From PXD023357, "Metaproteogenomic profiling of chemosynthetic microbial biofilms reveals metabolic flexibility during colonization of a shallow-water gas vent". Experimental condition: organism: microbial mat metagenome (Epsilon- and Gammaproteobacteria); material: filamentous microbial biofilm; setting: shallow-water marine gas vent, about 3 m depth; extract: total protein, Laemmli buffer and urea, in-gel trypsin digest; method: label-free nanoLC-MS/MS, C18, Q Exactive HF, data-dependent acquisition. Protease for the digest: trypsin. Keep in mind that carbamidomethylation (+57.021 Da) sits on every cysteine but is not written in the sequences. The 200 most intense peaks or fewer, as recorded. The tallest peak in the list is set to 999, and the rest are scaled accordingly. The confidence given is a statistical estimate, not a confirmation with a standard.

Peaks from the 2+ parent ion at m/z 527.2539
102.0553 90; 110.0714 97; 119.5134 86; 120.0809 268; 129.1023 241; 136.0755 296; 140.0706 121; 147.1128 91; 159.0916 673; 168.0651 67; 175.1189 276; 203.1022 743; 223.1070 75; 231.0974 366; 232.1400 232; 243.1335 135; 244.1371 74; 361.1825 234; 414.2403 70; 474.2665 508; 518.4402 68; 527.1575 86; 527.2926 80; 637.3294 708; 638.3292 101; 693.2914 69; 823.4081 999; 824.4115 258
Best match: TEWYLEGR, 99%
Modifications: none
Calculated monoisotopic mass: 1052.4927 Da
Explained intensity: 79%
Neutral mass: 1052.493 Da
Order not shown by the fragments: T1-E2
Peak labels: 823.4081 y6; 203.1022 a2; 637.3294 y5; 159.0916 imm. W; 474.2665 y4; 231.0974 b2; 136.0755 imm. Y; 175.1189 y1; 824.4115 y6 isotope; 361.1825 y3; 232.1400 y2; 243.1335 int LE; 638.3292 y5 isotope; 102.0553 imm. E